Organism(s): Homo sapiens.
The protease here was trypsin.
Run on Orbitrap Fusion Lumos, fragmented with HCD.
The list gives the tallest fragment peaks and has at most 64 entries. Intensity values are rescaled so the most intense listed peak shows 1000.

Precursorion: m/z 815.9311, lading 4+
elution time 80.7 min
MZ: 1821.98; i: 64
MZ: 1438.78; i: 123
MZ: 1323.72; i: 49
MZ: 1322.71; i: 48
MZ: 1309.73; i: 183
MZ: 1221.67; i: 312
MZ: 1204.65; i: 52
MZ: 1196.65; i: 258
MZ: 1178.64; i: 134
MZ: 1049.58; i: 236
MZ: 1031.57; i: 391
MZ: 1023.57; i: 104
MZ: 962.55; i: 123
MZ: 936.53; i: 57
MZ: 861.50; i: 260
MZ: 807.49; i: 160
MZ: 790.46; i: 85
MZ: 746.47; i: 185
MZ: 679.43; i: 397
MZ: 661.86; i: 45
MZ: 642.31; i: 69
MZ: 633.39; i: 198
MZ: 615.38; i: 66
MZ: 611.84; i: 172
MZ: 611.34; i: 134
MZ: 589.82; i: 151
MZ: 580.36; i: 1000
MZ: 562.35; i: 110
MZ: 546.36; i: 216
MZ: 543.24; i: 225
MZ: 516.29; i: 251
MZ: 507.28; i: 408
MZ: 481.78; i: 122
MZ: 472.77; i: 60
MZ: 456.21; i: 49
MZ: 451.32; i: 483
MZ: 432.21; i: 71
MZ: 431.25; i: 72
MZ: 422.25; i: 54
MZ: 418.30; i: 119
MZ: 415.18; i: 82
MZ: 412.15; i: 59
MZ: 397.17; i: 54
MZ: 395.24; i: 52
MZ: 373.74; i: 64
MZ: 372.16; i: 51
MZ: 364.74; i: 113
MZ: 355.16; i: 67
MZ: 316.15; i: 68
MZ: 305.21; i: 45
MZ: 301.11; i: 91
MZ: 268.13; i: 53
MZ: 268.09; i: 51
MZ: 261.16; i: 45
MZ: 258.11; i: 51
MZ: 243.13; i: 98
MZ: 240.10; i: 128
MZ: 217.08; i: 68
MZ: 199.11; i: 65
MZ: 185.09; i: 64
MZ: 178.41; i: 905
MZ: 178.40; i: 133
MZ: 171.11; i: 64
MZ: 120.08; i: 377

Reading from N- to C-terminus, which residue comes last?
Lysine, K.

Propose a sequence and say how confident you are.
- (tmtpro)-LQSLDTSFLEQGDVTTPTSEQVEK(tmtpro) (confidence 99%)

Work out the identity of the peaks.
120.08,Imm-F
171.11,int TP-28
199.11,int TP
217.08,int DT
240.10,int EQ-18
243.13,int LE
258.11,int EQ
261.16,int FL
301.11,int QGD
305.21,whole tag
316.15,int SLD
395.24,y4-18^2
415.18,int PTSE
418.30,b1
451.32,y1
543.24,int PTSEQ
546.36,b2
562.35,y2-18
580.36,y2
611.34,y8^2
611.84,y8^2+i
615.38,b3-18
633.39,b3
642.31,int PTSEQV
661.86,y9^2
679.43,y3
746.47,b4
790.46,y4-17
807.49,y4
861.50,b5
936.53,y5
962.55,b6
1023.57,y6
1031.57,b7-18
1049.58,b7
1178.64,b8-18
1196.65,b8
1221.67,y8
1309.73,b9
1322.71,y9
1323.72,y9+i
1438.78,b10

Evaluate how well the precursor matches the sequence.
Expected m/z 815.9312; deviation -0.1 ppm.